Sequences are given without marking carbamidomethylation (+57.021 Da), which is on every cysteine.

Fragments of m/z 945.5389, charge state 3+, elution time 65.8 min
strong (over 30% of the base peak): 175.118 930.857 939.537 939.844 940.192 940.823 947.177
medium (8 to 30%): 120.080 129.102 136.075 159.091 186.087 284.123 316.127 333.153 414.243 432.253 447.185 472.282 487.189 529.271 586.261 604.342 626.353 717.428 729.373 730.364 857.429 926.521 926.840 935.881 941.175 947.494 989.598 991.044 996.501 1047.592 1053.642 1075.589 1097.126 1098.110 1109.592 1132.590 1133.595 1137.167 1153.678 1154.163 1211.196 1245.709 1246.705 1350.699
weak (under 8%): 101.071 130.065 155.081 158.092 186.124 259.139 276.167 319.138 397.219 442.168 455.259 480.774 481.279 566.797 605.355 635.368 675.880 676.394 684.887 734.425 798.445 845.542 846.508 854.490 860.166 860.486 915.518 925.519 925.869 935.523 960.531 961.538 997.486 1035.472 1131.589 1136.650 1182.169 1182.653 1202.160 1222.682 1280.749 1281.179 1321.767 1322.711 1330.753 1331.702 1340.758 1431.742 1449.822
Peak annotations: 175.12 (y1) | 276.17 (y2) | 472.28 (y4) | 729.37 (y6) | 857.43 (y7) | 991.04 (y17++) | 1047.59 (y18++) | 1097.13 (y19++) | 1153.68 (y20++) | 1211.20 (y21++) | 414.24 (b3) | 529.27 (b4) | 635.37 (b11++) | 684.89 (b12++) | 734.43 (b13++) | 798.45 (b14++) | 989.60 (b17++) | 1053.64 (b18++) | 1182.17 (b20++) | 1330.75 (b23++) | 158.09 (y1-NH3) | 259.14 (y2-NH3) | 455.26 (y4-NH3) | 996.50 (y8-NH3) | 1109.59 (y9-NH3) | 1222.68 (y10-NH3) | 1202.16 (y21-H2O++) | 397.22 (b3-NH3) | 626.35 (b11-H2O++) | 675.88 (b12-H2O++) | 676.39 (b12-NH3++) | 1449.82 (b13-H2O) | 1321.77 (b23-H2O++) | 939.54 (p-H2O+++) | 101.07 (Imm-Q)
Proposed peptide: (ac)-SKRDIVLTNVTVVQLLRQPCPVTR
Probability correct: 99%
Runners-up: none close
Modifications: acetylation on the N-terminus
Elemental formula: C123H216N38O36S
Calculated mass: 2833.5960 Da
Precursor mass error: -0.4 ppm
Measured neutral mass: 2833.595 Da

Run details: The sample originates from Homo sapiens. The protease used was trypsin. Fragmentation: HCD.